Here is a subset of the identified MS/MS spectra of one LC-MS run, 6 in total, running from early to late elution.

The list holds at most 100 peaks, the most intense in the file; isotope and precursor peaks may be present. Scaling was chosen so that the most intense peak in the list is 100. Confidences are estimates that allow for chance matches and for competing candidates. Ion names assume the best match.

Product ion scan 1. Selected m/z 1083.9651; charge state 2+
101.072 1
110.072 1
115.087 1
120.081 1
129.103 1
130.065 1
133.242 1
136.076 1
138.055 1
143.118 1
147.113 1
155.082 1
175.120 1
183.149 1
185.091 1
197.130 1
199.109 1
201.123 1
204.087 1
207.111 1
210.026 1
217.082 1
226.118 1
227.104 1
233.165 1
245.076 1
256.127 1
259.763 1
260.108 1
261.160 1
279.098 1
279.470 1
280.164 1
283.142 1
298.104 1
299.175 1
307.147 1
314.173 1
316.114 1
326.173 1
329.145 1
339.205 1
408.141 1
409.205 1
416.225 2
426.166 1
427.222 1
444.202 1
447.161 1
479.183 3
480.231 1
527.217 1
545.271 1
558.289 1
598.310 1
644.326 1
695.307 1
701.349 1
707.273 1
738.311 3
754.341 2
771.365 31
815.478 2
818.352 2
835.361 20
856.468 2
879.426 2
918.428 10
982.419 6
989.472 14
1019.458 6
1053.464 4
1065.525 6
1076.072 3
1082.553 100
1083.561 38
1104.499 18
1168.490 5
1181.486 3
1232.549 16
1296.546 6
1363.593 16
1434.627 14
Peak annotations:
| m/z | ion |
|---|---|
| 175.120 | y1 |
| 480.231 | y4 |
| 738.311 | y6 |
| 835.361 | y7 |
| 982.419 | y8 |
| 1053.464 | y9 |
| 1168.490 | y10 |
| 1296.546 | y11 |
| 261.160 | b2 |
| 416.225 | y4-CH4SO |
| 545.271 | y5-CH4SO |
| 771.365 | y7-CH4SO |
| 918.428 | y8-CH4SO |
| 989.472 | y9-CH4SO |
| 1104.499 | y10-CH4SO |
| 1232.549 | y11-CH4SO |
| 1363.593 | y12-CH4SO |
| 1434.627 | y13-CH4SO |
| 233.165 | a2 |
| 298.104 | internal DEA-H2O |
| 316.114 | internal DEA |
| 408.141 | internal YDE |
| 426.166 | internal FYD |
| 101.072 | immonium Q |
| 120.081 | immonium F |
| 136.076 | immonium Y |
Candidates:
1. LFYDEAMQDAFPEEGTM[Oxidation]R as its M+1 isotope - firm
From protein: Myosin light chain 2, putative (BN1205_054400, V5B269)
Position in protein: 162-179
Order taken from the database: L1-F2, Y3-M7, G15-M17

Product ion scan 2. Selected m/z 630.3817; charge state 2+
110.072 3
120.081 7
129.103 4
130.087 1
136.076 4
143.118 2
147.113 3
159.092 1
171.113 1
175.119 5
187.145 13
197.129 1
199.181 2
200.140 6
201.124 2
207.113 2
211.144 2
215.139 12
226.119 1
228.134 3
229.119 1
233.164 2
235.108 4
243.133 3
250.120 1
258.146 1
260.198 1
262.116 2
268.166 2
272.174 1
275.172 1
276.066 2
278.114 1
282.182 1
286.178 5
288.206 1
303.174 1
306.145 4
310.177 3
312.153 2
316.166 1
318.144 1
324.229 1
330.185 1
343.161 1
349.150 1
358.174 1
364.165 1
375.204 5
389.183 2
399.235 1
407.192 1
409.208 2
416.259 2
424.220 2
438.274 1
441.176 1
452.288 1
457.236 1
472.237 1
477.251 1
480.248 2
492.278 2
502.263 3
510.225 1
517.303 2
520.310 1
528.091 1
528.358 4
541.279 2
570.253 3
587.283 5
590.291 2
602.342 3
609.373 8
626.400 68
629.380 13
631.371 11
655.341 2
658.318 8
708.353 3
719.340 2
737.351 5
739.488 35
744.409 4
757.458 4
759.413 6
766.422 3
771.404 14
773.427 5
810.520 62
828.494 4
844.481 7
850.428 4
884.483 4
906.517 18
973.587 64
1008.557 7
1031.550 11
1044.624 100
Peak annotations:
| m/z | ion |
|---|---|
| 175.119 | y1 |
| 416.259 | y3 |
| 626.400 | y5 |
| 739.488 | y6 |
| 810.520 | y7 |
| 973.587 | y8 |
| 1044.624 | y9 |
| 215.139 | b2 |
| 286.178 | b3 |
| 399.235 | y3-NH3 |
| 609.373 | y5-NH3 |
| 197.129 | b2-H2O |
| 268.166 | b3-H2O |
| 502.263 | b5-H2O |
| 187.145 | a2 |
| 207.113 | internal AY-CO |
| 211.144 | internal LP |
| 235.108 | internal AY |
| 282.182 | internal ALP |
| 306.145 | internal AYA |
| 324.229 | internal LPL |
| 452.288 | internal PLLQ |
| 136.076 | immonium Y |
Candidates:
1. TLAYALPLLQR as its M+1 isotope - firm
Order taken from the database: T1-L2, P7-L8, L9-Q10

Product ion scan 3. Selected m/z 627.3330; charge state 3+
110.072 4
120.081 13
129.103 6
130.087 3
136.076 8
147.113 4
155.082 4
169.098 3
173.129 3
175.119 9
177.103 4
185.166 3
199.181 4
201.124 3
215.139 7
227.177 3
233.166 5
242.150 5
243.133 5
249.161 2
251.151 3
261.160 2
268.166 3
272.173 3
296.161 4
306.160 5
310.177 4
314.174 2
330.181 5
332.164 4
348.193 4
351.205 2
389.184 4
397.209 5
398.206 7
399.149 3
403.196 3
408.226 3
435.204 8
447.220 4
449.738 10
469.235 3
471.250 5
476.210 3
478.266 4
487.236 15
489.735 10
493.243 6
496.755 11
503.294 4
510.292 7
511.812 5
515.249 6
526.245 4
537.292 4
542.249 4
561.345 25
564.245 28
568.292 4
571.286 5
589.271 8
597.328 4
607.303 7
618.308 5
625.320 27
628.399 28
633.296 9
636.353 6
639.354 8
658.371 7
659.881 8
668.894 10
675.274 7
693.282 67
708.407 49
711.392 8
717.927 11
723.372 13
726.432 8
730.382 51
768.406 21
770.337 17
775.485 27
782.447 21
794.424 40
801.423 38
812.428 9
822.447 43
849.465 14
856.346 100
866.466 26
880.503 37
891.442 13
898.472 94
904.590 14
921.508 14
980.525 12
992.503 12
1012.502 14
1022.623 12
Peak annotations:
| m/z | ion |
|---|---|
| 147.113 | y1 |
| 310.177 | y2 |
| 510.292 | y4 |
| 730.382 | y6 |
| 801.423 | y7 |
| 898.472 | y8 |
| 449.738 | y8(2+) |
| 1012.502 | y9 |
| 155.082 | b2 |
| 268.166 | b3 |
| 397.209 | b4 |
| 526.245 | b5 |
| 625.320 | b6 |
| 866.466 | b8 |
| 129.103 | y1-H2O |
| 130.087 | y1-NH3 |
| 607.303 | b6-H2O |
| 597.328 | a6 |
| 389.184 | internal PAGY |
| 136.076 | immonium Y |
Candidates:
1. GPLEEVLQNPAGYSLYK as its M+2 isotope - firm
From protein: p97 protein (BN1205_055600, B9QIN9)
Position in protein: 48-64
Order taken from the database: G1-P2, L7-Q8, G12-Y13, S14-L15

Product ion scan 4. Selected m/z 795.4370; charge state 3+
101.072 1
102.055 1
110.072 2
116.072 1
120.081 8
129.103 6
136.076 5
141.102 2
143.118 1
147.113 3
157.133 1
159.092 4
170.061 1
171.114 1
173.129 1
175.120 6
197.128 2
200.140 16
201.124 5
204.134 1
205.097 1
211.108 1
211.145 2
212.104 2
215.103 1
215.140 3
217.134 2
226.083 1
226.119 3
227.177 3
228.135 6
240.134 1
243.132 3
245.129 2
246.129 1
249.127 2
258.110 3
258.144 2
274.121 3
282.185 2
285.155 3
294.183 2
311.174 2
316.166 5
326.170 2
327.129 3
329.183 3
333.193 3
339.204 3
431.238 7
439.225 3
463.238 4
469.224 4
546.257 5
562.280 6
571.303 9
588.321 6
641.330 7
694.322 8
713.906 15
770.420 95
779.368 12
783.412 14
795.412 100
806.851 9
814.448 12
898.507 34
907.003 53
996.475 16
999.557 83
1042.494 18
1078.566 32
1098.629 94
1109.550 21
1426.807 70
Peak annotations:
| m/z | ion |
|---|---|
| 175.120 | y1 |
| 431.238 | y4 |
| 770.420 | y7 |
| 898.507 | y8 |
| 999.557 | y9 |
| 1098.629 | y10 |
| 1426.807 | y13 |
| 713.906 | y13(2+) |
| 907.003 | y16(2+) |
| 228.135 | b2 |
| 285.155 | b3 |
| 211.108 | b2-NH3 |
| 200.140 | a2 |
| 143.118 | internal IG-CO |
| 171.114 | internal IG |
| 173.129 | internal SL-CO |
| 197.128 | internal LT-H2O |
| 201.124 | internal SL |
| 211.145 | internal PI |
| 215.140 | internal LT |
| 258.110 | internal EGA |
| 274.121 | internal WS |
| 311.174 | internal LTN-H2O |
| 329.183 | internal LTN |
| 101.072 | immonium Q |
| 102.055 | immonium E |
| 159.092 | immonium W |
Candidates:
1. NIGEGVWSLTNIVTKPIEGAQR as its M+2 isotope - good
Order taken from the database: N1-I2, E4-V6, W7-L9, T10-I12, P16-E18, G19-Q21

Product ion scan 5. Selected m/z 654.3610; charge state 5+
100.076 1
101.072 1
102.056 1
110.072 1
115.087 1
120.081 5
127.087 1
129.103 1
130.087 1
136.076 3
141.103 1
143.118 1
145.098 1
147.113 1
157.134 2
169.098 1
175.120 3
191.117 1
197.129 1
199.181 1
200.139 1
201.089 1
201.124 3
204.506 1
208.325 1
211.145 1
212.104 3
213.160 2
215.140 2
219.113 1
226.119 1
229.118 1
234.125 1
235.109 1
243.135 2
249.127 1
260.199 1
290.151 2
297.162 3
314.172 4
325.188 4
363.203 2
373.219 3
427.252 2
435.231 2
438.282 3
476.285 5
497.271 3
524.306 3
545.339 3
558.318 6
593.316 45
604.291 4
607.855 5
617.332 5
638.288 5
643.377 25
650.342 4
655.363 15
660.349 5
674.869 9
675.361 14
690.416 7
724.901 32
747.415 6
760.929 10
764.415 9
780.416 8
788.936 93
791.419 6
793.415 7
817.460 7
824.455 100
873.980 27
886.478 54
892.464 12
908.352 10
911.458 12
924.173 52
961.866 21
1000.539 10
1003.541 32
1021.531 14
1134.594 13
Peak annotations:
| m/z | ion |
|---|---|
| 175.120 | y1 |
| 545.339 | y4 |
| 558.318 | y8(2+) |
| 607.855 | y9(2+) |
| 643.377 | y10(2+) |
| 724.901 | y11(2+) |
| 788.936 | y13(2+) |
| 824.455 | y14(2+) |
| 873.980 | y15(2+) |
| 886.478 | y24(3+) |
| 924.173 | y25(3+) |
| 961.866 | y26(3+) |
| 497.271 | b5 |
| 200.139 | y3-NH3(2+) |
| 780.416 | y13-NH3(2+) |
| 145.098 | a2 |
| 141.103 | internal PA-CO |
| 169.098 | internal PA |
| 201.124 | internal EV-CO |
| 212.104 | internal PN |
| 215.140 | internal EL-CO |
| 229.118 | internal EV |
| 235.109 | internal AY |
| 243.135 | internal EL |
| 325.188 | internal PNL |
| 438.282 | internal AIRP |
| 102.056 | immonium E |
| 136.076 | immonium Y |
Candidates:
1. ATPNLIAIRPADGTEVAGAYAVWLRDELKR as its M+1 isotope - good
Order taken from the database: A1-N4, A7-E15, G18-A19, W23-D26, E27-K29

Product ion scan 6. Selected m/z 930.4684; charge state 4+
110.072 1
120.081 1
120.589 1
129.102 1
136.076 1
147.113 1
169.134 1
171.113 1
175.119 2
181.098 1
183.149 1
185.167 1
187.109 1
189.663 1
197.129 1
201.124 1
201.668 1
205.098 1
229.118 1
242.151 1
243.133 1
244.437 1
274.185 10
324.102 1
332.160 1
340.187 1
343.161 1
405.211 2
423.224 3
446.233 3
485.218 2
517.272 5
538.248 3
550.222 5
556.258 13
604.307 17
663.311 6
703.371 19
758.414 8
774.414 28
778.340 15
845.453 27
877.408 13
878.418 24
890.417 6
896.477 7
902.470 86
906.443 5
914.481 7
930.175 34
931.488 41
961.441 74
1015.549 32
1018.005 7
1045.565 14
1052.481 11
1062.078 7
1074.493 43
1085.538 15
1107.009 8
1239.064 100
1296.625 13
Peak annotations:
| m/z | ion |
|---|---|
| 175.119 | y1 |
| 274.185 | y2 |
| 446.233 | y4 |
| 517.272 | y5 |
| 604.307 | y6 |
| 703.371 | y7 |
| 774.414 | y8 |
| 845.453 | y9 |
| 423.224 | y9(2+) |
| 902.470 | y10 |
| 1015.549 | y11 |
| 201.124 | b2 |
| 961.441 | b17(2+) |
| 1074.493 | b19(2+) |
| 1239.064 | b22(2+) |
| 171.113 | internal IG |
| 187.109 | internal VS |
| 229.118 | internal DL |
| 242.151 | internal IGA |
| 243.133 | internal LE |
| 340.187 | internal LPE |
| 343.161 | internal AGDV |
| 556.258 | internal PELTD |
| 110.072 | immonium H |
| 120.081 | immonium F |
Candidates:
1. VTPFHGEAQEM[Oxidation]LEDHALPELTDLLIGAAVSAGDVR as its M+1 isotope - good
Order taken from the database: V1-T2, P3-L17, P18-E19, L20-D22, G32-D33

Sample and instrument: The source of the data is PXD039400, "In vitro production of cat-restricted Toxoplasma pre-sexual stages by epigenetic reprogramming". Species listed for the study: Homo sapiens and Toxoplasma gondii RH. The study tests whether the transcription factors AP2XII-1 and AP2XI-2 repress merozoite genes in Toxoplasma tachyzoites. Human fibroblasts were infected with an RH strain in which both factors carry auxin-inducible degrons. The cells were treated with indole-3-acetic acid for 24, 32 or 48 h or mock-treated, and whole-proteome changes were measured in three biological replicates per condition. Protein cleavage by trypsin. Instrument of acquisition: Q Exactive HF.